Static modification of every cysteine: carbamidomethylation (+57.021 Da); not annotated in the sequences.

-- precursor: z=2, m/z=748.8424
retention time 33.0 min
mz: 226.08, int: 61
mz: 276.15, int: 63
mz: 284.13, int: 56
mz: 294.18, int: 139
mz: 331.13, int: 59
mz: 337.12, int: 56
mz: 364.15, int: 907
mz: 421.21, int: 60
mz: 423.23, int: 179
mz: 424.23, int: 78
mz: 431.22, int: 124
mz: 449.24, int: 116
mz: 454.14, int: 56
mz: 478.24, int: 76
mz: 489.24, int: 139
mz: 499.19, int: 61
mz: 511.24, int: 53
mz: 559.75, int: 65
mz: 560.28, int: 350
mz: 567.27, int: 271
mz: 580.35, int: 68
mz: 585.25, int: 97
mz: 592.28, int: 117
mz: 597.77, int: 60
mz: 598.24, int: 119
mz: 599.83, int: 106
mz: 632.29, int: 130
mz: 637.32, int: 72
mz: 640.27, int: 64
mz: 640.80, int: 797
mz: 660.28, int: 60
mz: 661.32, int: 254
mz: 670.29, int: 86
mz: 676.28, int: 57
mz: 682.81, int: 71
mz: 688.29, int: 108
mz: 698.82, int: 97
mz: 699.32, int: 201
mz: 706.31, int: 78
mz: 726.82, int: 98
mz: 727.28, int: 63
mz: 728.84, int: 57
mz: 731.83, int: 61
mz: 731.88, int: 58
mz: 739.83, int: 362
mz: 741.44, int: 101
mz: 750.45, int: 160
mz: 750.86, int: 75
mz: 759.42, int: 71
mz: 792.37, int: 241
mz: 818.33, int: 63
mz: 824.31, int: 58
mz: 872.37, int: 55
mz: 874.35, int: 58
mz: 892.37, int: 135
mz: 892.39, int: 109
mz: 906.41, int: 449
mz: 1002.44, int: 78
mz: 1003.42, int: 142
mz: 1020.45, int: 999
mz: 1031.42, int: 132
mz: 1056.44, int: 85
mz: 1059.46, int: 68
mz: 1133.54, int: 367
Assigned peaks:
m/z 294.18: y2
m/z 423.23: y3
m/z 560.28: y4
m/z 661.32: y5
m/z 792.37: y6
m/z 906.41: y7
m/z 1020.45: y8
m/z 1133.54: y9
m/z 567.27: y9++
m/z 640.80: y10++
m/z 364.15: b3
m/z 1002.44: y8-H2O
m/z 1003.42: y8-NH3
m/z 632.29: y10-NH3++
m/z 688.29: b6-NH3
m/z 1056.44: b9-H2O
m/z 739.83: precursor-H2O++
m/z 489.24: int FINN
m/z 499.19: int MTHE
Proposed sequence: TDFINNMTHEFK, firm, 99%
Modifications: none | Molecular formula: C66H97N17O21S | Calculated monoisotopic mass: 1495.6766 Da | Observed mass: 1495.670 Da | Residues whose order the peaks leave open: T1-D2, F11-K12

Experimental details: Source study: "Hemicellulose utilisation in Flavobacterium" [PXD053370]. The sample was taken from Flavobacterium sp. F52. The sample: material: whole cells; medium: minimal A medium with glucose. Proteolytic enzyme: trypsin. Source instrument: Orbitrap Fusion.